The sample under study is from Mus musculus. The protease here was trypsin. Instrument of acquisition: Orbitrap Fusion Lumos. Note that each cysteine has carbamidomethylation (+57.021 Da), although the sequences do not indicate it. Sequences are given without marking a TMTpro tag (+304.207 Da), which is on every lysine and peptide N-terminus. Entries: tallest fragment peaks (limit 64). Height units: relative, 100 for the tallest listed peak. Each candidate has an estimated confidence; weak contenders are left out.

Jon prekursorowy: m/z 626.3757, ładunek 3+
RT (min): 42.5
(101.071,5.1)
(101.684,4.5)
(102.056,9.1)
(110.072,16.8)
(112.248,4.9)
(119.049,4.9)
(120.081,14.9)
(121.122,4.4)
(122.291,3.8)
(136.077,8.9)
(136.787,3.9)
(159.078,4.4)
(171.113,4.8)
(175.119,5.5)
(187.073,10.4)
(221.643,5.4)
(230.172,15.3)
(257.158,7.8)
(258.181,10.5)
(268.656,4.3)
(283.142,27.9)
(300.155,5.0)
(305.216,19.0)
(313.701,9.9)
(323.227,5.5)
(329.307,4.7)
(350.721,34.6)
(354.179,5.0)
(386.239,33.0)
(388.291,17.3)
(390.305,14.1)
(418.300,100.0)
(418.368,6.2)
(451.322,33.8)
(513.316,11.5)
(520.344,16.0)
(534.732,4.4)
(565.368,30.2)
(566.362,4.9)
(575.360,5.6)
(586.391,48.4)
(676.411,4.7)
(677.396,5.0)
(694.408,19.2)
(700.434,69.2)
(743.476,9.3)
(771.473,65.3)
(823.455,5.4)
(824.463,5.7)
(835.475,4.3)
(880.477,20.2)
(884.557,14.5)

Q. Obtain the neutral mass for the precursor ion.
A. 1876.105 Da = 3 × (m/z − 1.00728).

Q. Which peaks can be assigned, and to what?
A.
102.056 → Imm-E
159.078 → int GE-28
171.113 → int LG
187.073 → int GE
283.142 → int PAN
300.155 → int LGE
305.216 → intact tag
354.179 → int PANA
390.305 → a1
418.300 → b1
451.322 → y1
565.368 → y2
586.391 → b3
694.408 → y3
700.434 → b4
743.476 → a5
771.473 → b5
823.455 → y4
824.463 → y4 isotope
880.477 → y5
884.557 → b6

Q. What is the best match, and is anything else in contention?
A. LPANALLGEENK (high)